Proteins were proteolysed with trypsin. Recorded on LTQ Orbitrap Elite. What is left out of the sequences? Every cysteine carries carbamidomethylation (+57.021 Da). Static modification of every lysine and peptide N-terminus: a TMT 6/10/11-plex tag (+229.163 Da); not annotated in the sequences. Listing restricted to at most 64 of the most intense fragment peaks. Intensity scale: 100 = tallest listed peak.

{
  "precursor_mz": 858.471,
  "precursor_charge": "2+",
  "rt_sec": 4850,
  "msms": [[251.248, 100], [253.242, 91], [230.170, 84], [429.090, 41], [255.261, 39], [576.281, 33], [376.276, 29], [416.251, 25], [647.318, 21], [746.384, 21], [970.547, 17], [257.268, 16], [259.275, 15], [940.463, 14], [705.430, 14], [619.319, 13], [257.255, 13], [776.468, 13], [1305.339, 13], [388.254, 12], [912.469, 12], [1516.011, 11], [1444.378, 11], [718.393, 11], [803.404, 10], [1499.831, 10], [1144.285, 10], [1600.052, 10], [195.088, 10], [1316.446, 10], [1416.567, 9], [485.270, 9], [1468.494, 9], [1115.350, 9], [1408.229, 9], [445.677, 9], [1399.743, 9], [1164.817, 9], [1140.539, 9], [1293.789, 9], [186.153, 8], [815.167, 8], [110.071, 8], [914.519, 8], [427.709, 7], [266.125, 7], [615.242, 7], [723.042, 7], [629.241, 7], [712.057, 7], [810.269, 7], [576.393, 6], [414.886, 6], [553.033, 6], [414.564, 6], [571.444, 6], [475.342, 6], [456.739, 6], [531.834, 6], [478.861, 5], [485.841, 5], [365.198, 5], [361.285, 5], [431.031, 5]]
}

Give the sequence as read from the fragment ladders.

Precursor neutral mass is 1714.927 Da (m/z 858.471, charge state 2+).

The y ladder begins at 19.018 (water plus a proton) and is read from the C-terminus:
y1 376.276: +357.258 = K(+229.16)
y2 475.342: +99.066 = V
y3 576.393: +101.051 = T
y4 705.430: +129.037 = E
y5 776.468: +71.038 = A
y7 970.547: +194.079 = a mass that would fit G + H
Going from the last y ion to the whole peptide (MH+): 745.39 = residues not identified by this step

b series, read from the N-terminus, starting from a proton (1.007):
b1 416.251: +415.244 = W with the terminal +229.16
b2 576.281: +160.030 = C(+57.02)
b3 647.318: +71.037 = A
b4 746.384: +99.066 = V
b5 803.404: +57.020 = G
b6 940.463: +137.059 = H
b8 1140.539: +200.076 = a mass that would fit A + E
Step from the last b ion to MH+ less water: 557.39 = residues not identified by this step

The peptide assignment is WCAVGHAETVK, for which the calculated mass is 1714.923 Da.

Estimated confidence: 0.99
Annotation: 110.071 imm(H) | 230.170 intact tag | 266.125 int(GHA) | 376.276 y1 | 388.254 a1 | 416.251 b1 | 475.342 y2 | 576.281 b2 | 576.393 y3 | 619.319 a3 | 647.318 b3 | 705.430 y4 | 718.393 a4 | 746.384 b4 | 776.468 y5 | 803.404 b5 | 912.469 a6 | 940.463 b6 | 970.547 y7 | 1140.539 b8